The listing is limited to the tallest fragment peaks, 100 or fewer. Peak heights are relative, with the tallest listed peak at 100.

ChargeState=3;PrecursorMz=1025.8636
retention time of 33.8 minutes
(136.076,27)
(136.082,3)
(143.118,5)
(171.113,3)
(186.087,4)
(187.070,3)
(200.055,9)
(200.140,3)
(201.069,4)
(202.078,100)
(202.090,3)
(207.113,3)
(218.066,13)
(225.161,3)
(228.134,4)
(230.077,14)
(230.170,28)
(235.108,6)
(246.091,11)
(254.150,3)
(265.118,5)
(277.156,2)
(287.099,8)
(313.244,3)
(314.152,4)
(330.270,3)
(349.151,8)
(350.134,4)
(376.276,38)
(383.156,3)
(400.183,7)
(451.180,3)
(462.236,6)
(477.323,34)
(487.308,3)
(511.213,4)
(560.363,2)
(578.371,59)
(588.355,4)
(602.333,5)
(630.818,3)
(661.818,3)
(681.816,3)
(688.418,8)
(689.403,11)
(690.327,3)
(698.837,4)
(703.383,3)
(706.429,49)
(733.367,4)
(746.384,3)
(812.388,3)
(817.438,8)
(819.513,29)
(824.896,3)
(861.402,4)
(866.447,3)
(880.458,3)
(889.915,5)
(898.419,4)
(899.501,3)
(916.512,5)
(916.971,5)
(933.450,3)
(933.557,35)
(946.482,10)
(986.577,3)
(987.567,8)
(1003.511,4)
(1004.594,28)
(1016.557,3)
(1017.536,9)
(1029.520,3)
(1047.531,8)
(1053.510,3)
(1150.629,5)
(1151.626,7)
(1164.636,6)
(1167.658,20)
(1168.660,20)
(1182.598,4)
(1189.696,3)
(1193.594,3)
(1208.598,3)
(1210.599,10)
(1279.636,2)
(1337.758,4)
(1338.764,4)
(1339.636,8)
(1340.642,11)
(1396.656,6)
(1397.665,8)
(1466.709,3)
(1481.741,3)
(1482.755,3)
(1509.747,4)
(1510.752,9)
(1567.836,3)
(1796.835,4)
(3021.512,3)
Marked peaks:
  136.076 Y immonium
  143.118 internal GL-CO
  171.113 internal GL
  186.087 internal AN
  187.070 internal EG
  200.140 internal LN-CO
  207.113 internal YA-CO
  228.134 internal LN
  230.077 internal ND
  230.170 cleaved tag
  235.108 internal YA
  246.091 b2
  265.118 internal TY
  277.156 internal LY
  287.099 internal NDG
  349.151 internal YAN
  350.134 internal YEG
  376.276 y1
  400.183 internal GLND
  451.180 internal TYEG
  462.236 internal LYAN
  477.323 y2
  487.308 internal K(+229.16)E
  560.363 y3-H2O
  578.371 y3
  588.355 internal K(+229.16)ET
  602.333 internal DK(+229.16)E
  661.818 b9-NH3++
  688.418 y4-H2O
  689.403 y4-NH3
  690.327 b10-NH3++
  698.837 b10++
  703.383 internal DK(+229.16)ET
  706.429 y4
  812.388 b12++
  817.438 b5
  819.513 y5
  861.402 b13-NH3++
  889.915 b14-NH3++
  898.419 b14++
  933.557 y6
  946.482 b6
  986.577 y7-H2O
  987.567 y7-NH3
  1004.594 y7
  1029.520 b7-H2O
  1047.531 b7
  1150.629 y8-NH3
  1167.658 y8
  1168.660 y8 M+1
  1182.598 a8
  1210.599 b8
  1337.758 y10
  1338.764 y10 M+1
  1339.636 b9
  1340.642 b9 M+1
  1396.656 b10
  1397.665 b10 M+1
  1481.741 a11
  1482.755 a11 M+1
  1509.747 b11
Proposed peptides:
#1 MNVDK(+229.16)ETYEGLNDGLYANLQTTK(+229.16) (confidence 99%)
Modifications: a TMT 6/10/11-plex tag on K5 and a TMT 6/10/11-plex tag on K23
Molecular formula: C128[13C]8H217N31[15N]2O45S
Share of listed intensity explained: 71%
Bonds covered: 19 of 22
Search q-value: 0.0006
Order not shown by the fragments: M1-N2, V3-K5

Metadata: The sample was prepared from Chryseobacterium sp. P567. Peptides were produced with trypsin as the protease. Run on Orbitrap Exploris 480, fragmented with HCD.